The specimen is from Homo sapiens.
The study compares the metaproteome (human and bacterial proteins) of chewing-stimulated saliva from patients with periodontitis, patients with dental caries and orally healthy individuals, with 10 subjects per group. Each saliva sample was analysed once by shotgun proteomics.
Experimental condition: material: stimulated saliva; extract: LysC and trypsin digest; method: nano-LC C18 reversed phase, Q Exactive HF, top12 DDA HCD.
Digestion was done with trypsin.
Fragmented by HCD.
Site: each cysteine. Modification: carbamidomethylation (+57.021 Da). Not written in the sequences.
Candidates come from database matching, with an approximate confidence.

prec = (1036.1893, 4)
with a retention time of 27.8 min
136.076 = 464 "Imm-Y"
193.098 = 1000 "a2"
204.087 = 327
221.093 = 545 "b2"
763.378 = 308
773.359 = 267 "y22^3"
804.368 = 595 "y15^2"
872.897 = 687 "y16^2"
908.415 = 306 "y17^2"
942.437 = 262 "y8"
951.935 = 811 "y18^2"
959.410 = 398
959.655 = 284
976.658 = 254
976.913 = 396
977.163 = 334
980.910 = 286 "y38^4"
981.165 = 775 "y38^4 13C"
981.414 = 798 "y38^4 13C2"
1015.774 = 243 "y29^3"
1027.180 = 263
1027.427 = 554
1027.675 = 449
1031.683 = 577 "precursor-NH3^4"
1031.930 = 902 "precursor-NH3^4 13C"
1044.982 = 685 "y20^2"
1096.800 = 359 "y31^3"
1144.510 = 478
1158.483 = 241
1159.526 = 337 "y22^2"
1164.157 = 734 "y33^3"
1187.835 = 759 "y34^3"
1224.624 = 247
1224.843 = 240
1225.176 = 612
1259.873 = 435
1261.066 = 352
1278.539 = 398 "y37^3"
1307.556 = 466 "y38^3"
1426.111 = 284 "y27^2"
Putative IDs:
1. GYSGSQASDNEGHSEDSDTQSVSAHGQAGSHQQSHQESAR selected as M+1	0.90
Modified residues: none
Molecular formula: C161H242N58O72
Backbone bonds with an ion: 14 of 39
Protein match: Filaggrin (FLG, P20930)
Taxon: Homo sapiens